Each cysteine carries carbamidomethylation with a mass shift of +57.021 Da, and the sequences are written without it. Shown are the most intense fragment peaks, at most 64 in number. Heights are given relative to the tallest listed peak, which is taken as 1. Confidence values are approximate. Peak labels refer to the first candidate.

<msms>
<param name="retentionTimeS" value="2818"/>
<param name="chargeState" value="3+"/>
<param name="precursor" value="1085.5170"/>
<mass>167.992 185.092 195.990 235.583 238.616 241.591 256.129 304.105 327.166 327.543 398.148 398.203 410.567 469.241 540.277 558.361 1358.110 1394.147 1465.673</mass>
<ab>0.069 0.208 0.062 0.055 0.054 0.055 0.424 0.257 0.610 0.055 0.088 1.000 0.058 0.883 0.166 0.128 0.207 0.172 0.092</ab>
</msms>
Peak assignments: {"y5": 558.361, "b2": 185.092, "b3": 256.129, "b4": 327.166, "b5": 398.203, "b6": 469.241, "b7": 540.277}
Rank 1: (ac)-AAAAAAAPSGGGGGGEEERLEEKSEEQDLQGLK, 60%

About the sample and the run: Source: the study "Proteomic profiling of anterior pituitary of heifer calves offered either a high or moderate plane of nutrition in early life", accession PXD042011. The sample is from Bos taurus. Conditions of this sample: material: anterior pituitary; time: 21 weeks of age. Digestion enzyme: trypsin. Note that the data were acquired on Q Exactive HF with HCD fragmentation.